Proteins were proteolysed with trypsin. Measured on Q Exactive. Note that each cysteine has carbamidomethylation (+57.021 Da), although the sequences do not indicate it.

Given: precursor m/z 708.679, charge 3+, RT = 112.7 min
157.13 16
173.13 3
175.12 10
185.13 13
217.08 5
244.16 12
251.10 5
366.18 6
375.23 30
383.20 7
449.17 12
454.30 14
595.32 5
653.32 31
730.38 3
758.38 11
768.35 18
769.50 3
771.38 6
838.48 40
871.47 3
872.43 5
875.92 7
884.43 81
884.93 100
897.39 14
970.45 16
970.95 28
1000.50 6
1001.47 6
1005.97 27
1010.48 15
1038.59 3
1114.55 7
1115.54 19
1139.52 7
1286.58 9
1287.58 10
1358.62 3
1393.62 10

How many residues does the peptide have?
Peptide length = 18 residues.

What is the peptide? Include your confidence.
#1 IAGDPERVFELEDYDSLR (prob. 0.99)

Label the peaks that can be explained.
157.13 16 a2+
173.13 3 none
175.12 10 y1+
185.13 13 b2+
217.08 5 none
244.16 12 none
251.10 5 none
366.18 6 none
375.23 30 y3+
383.20 7 int. PER
449.17 12 none
454.30 14 none
595.32 5 none
653.32 31 y5+
730.38 3 none
758.38 11 int. PERVFE
768.35 18 y6+
769.50 3 none
771.38 6 y12++
838.48 40 none
871.47 3 none
872.43 5 none
875.92 7 y14-NH3++
884.43 81 y14++
884.93 100 y14++ iso1
897.39 14 y7+
970.45 16 y16++
970.95 28 y16++ iso1
1000.50 6 none
1001.47 6 none
1005.97 27 y17++
1010.48 15 y8+
1038.59 3 none
1114.55 7 b10+
1115.54 19 none
1139.52 7 y9+
1286.58 9 y10+
1287.58 10 y10+ iso1
1358.62 3 none
1393.62 10 none

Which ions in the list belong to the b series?
b2 and b10.

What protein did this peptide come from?
COL6A (MEDL_55985, A0A8S3UND7), residues 311 to 328.

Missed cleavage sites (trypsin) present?
Missed cleavage count: 1; located after R7.

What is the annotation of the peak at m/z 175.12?
Peak m/z 175.12 -> y1+: the last residue (R), charge 1+.